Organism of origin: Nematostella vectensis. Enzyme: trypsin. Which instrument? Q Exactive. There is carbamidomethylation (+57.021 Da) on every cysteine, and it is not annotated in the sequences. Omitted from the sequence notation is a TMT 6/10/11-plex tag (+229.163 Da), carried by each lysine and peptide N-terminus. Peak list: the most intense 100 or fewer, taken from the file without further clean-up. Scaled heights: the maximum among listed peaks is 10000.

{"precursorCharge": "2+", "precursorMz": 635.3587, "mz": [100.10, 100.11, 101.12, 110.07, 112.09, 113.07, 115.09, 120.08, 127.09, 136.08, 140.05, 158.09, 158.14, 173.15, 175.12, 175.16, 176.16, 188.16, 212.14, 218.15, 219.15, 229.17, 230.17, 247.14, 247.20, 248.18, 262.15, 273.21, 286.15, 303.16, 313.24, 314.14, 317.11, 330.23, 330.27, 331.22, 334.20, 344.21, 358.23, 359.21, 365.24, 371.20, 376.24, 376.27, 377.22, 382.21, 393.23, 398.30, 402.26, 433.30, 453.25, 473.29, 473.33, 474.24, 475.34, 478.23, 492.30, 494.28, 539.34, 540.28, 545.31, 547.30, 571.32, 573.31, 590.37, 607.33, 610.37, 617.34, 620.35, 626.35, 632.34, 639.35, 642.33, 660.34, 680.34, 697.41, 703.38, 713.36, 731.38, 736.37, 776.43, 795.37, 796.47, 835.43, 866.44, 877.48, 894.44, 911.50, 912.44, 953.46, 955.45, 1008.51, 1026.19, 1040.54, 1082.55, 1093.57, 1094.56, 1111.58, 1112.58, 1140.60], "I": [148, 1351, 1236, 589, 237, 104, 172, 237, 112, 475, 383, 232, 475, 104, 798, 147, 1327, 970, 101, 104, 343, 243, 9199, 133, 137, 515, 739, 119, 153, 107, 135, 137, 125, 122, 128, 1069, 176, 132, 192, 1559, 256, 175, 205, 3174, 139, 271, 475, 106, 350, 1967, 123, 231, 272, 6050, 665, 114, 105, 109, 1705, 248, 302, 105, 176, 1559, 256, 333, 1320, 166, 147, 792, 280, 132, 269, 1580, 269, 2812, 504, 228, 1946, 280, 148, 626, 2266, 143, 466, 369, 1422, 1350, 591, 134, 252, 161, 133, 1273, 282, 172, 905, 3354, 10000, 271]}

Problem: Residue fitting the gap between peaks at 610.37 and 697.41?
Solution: A difference of 87.04 is observed; it matches serine (S), residue mass 87.03.

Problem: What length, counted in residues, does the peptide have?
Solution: Number of residues: 7.

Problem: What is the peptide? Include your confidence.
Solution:
1. EDVSAYK (confident)

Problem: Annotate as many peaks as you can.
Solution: 376.27 y1, 539.34 y2, 610.37 y3, 697.41 y4, 796.47 y5, 911.50 y6, 359.21 b1, 474.24 b2, 573.31 b3, 660.34 b4, 731.38 b5, 894.44 b6, 642.33 b4-H2O, 713.36 b5-H2O, 331.22 a1, 545.31 a3, 632.34 a4, 703.38 a5, 866.44 a6, 626.35 precursor-H2O(2+), 136.08 Y immonium, 230.17 intact tag

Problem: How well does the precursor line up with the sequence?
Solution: The expected m/z is 635.3582, making the error +0.8 ppm.

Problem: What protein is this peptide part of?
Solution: Dynactin subunit 1 (NEMVEDRAFT_v1g81224, A7RGS4), residues 803 to 809.